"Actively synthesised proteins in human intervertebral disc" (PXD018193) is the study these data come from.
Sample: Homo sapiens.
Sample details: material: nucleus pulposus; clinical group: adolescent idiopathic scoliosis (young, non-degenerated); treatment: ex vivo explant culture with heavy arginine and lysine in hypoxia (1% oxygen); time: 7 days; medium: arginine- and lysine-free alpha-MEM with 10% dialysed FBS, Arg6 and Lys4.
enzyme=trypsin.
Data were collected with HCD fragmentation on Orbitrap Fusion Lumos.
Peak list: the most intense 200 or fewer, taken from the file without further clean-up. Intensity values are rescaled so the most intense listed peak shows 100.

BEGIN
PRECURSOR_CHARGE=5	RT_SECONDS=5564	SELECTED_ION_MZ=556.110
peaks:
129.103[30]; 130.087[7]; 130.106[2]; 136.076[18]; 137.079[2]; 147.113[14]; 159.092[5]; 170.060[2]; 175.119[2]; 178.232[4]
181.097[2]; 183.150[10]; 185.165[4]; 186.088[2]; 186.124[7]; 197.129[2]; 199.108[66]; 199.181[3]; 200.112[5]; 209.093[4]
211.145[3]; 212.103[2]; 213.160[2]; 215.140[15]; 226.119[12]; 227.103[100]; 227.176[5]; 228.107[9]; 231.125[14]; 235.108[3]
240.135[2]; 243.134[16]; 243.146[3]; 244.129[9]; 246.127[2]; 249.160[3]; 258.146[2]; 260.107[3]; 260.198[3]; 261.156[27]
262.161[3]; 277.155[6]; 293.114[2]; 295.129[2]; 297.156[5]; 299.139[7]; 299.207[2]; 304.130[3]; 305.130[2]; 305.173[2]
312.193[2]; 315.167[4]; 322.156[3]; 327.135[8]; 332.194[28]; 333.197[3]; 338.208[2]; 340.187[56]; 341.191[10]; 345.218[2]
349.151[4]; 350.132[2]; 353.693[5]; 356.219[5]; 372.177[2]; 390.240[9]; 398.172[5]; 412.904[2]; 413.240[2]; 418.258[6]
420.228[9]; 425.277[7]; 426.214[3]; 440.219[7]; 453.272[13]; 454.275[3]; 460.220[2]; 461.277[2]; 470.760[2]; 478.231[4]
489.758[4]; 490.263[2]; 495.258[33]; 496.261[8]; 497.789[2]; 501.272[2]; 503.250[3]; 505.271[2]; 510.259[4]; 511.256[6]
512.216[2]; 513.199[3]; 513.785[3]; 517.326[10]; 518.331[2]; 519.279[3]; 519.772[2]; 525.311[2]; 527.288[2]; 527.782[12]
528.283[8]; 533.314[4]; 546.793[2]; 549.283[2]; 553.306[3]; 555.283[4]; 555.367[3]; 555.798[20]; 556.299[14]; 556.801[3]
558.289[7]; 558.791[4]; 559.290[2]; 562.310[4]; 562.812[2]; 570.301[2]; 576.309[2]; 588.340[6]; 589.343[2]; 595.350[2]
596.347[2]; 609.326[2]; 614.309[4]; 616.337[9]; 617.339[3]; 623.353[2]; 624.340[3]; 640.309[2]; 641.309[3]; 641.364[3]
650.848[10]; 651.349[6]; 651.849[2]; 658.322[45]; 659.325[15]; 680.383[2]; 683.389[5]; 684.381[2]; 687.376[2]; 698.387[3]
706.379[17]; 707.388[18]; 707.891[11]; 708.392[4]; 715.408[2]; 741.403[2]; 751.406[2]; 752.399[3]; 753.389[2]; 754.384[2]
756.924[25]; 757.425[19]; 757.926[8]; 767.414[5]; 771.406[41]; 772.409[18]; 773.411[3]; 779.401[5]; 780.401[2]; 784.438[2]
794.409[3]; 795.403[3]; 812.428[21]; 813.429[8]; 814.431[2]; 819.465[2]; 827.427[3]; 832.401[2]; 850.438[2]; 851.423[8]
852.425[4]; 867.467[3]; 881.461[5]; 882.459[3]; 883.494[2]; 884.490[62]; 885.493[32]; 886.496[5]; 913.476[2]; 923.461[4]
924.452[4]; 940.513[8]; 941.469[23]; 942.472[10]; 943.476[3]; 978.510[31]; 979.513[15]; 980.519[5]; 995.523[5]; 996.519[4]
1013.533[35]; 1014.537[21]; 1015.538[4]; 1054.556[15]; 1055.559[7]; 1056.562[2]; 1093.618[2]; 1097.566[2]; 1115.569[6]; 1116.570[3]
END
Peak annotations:
y1 +K: 147.113
y2 +L: 260.198
y3 +C[+57.0215]: 420.228
y4 +I: 533.314
y5 +F: 680.383
y6 +S: 767.414
y7 +N: 881.461
y8 +P: 978.510
y8++: 489.758
y9 +H: 1115.569
y9++: 558.289
y11++ +GK: 650.848
y12++ +L: 707.388
y13++ +V: 756.924
b2 +IE: 243.134
b3 +E: 372.177
b5 +IR: 641.364
b7 +LE: 883.494
b8 +G: 940.513
b8++: 470.760
b9 +N: 1054.556
b9++: 527.782
b10++ +P: 576.309
y1-H2O: 129.103
y1-NH3: 130.087
y9-H2O: 1097.566
y9-H2O++: 549.283
y12-H2O++: 698.387
b5-H2O: 623.353
b5-NH3: 624.340
a2: 215.140
y1-H2O M+1: 130.106
y8++ M+1: 490.263
b9++ M+1: 528.283
y9++ M+1: 558.791
y9++ M+2: 559.290
y11++ M+1: 651.349
y11++ M+2: 651.849
y12++ M+1: 707.891
y12++ M+2: 708.392
y13++ M+1: 757.425
y13++ M+2: 757.926
y7 M+1: 882.459
y8 M+1: 979.513
y8 M+2: 980.519
b9 M+1: 1055.559
b9 M+2: 1056.562
y9 M+1: 1116.570
Putative IDs:
#1 IEEIRLEGNPIVLGKHPNSFIC[+57.0215]LK - confident
Chemical formula: C125H206N34O35S
Theoretical neutral mass: 2775.5106 Da
Share of listed intensity explained: 24%
Protein's organism: Homo sapiens
Measured neutral mass: 2775.514 Da
Residues whose order the peaks leave open: I1-E2, I4-R5, L6-E7, G14-K15